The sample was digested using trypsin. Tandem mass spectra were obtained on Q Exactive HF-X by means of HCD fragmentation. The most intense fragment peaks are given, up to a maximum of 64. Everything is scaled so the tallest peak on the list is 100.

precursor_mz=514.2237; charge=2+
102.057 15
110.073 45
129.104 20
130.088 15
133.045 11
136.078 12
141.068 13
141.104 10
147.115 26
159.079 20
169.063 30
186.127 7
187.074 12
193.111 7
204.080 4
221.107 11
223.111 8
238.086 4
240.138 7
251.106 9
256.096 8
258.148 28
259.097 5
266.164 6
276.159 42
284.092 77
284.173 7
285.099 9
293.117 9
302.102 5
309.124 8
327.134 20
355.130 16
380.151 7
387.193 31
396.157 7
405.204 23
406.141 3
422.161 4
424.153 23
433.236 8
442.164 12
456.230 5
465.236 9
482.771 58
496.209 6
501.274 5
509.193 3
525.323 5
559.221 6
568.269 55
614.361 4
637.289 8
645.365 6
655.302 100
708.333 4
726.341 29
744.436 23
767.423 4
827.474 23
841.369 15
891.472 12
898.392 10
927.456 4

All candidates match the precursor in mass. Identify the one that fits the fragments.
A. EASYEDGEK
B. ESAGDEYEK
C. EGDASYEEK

Candidate C: EGDASYEEK. b and y ion matches: 3 for A, 4 for B and 10 for C.

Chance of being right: 99%
Assignments: y5 655.302; b3-H2O 284.092; y4 568.269; y2 276.159; y3-H2O 387.193; b2-H2O 169.063; y6 726.341; y2-H2O 258.148; y1 147.115; y3 405.204; y1-H2O 129.104; a2 159.079; b4-H2O 355.130; y1-NH3 130.088; a1 102.057; y7 841.369; b5-H2O 442.164; b2 187.074; Y immonium 136.078; y8 898.392; int SY 251.106; int YE 293.117; y5-H2O 637.289; int SY-CO 223.111; int SYE 380.151; int EE 259.097; b3 302.102; y6-H2O 708.333; int YEE 422.161; int SYEE 509.193